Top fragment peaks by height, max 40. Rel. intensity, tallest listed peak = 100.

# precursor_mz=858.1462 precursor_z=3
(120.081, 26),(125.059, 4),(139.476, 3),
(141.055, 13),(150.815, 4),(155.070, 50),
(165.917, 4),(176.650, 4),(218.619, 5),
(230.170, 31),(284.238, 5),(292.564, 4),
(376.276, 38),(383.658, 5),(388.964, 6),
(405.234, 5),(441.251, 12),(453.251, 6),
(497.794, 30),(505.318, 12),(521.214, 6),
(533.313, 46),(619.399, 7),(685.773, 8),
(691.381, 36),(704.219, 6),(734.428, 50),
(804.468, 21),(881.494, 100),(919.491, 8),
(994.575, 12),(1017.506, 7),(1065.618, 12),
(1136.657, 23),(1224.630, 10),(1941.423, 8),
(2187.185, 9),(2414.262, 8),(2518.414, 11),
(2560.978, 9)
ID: [TMT6plex]-YILDFIAALVSAFDIGEEK[TMT6plex] [99%]
Elemental formula: C116[13C]8H192N22[15N]2O34 | Error: -2.9 ppm | Matched intensity: 58% | Bonds covered: 12 of 18 | Species: Homo sapiens | Observed mass: 2571.417 Da
Interpreted peaks:
| m/z | ion |
|---|---|
| 881.494 | b5 |
| 734.428 | b4 |
| 376.276 | y1 |
| 691.381 | y4 |
| 230.170 | intact tag |
| 120.081 | imm F |
| 1136.657 | b8 |
| 804.468 | y5 |
| 505.318 | y2 |
| 994.575 | b6 |
| 1065.618 | b7 |
| 1224.630 | y9 |
| 919.491 | y6 |
| 619.399 | b3 |

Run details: Species: Homo sapiens. Conditions of this sample: material: lung tissue; clinical group: never-smoker lung adenocarcinoma without EGFR or ALK alteration; extract: tryptic peptides, high-pH reversed-phase fraction, global proteome; fraction: 1. Digestion was done with trypsin. The measurements used Q Exactive as the mass spectrometer and HCD for fragmentation.